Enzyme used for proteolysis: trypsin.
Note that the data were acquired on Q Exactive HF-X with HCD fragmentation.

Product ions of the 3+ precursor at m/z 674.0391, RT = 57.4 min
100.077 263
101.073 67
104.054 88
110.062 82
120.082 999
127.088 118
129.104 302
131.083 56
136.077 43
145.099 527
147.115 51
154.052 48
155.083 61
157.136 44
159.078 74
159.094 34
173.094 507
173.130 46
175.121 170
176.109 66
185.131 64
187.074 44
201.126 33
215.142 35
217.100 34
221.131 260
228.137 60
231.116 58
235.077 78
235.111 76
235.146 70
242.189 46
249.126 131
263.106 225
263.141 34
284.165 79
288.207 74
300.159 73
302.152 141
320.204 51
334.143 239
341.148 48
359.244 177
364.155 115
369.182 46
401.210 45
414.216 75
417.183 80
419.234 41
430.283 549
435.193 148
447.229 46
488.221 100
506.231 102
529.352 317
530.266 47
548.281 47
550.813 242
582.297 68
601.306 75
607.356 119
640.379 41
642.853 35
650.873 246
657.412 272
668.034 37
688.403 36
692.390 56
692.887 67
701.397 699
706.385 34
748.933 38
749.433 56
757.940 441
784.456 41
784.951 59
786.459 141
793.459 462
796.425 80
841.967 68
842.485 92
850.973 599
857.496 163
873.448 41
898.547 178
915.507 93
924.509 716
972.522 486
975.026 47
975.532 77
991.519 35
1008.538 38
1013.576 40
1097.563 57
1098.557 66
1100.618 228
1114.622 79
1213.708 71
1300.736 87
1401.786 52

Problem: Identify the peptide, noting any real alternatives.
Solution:
1) ATFDALTSLKDAEQVAALR	confident

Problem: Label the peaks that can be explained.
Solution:
120.082  immonium F
924.509  y17++
701.397  y13++
850.973  y16++
430.283  y4+
145.099  a2+
173.094  b2+
972.522  y9+
793.459  y15++
757.940  y14++
529.352  y5+
657.412  y6+
221.131  int. TF-CO
650.873  y12++
550.813  y10++
334.143  int. FDA
1100.618  y10+
263.106  int. FD
359.244  y3+
175.121  y1+
857.496  y8+
435.193  b4+
786.459  y7+
302.152  b3-H2O+
249.126  int. TF
607.356  y11++
364.155  int. TFD
506.231  b5+
488.221  b5-H2O+
915.507  y17-H2O++
1300.736  y12+
417.183  b4-H2O+
975.532  y18++ 13C
235.111  int. FD-CO
601.306  b6-H2O+
288.207  y2+
159.078  int. DA-CO
300.159  int. DAL
1213.708  y11+
841.967  y16-H2O++
692.887  y13-NH3++
101.073  immonium Q
185.131  int. AL
155.083  b2-H2O+
228.137  int. QV
784.951  y15-NH3++
231.116  int. TF-H2O
749.433  y14-NH3++
692.390  y13-H2O++
1401.786  y13+
975.026  y18++
447.229  int. FDAL
242.189  int. LK
173.130  int. SL-CO
401.210  int. DALT
157.136  int. AL-CO
187.074  int. DA
784.456  y15-H2O++
748.933  y14-H2O++
668.034  p-H2O+++
215.142  int. LT
201.126  int. SL

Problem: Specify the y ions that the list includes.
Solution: y1, y2, y3, y4, y5, y6, y7, y8, y9, y10, y11, y12, y13, y14, y15, y16, y17 and y18.

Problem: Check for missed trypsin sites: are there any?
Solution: 1: after K10.

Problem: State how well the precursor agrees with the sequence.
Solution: The theoretical m/z is 674.0285, which gives an error of +15.7 ppm.

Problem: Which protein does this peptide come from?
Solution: Small ribosomal subunit protein uS5 (rpsE, A0AB35FZU4, Leuconostoc gelidum), residues 141 to 159.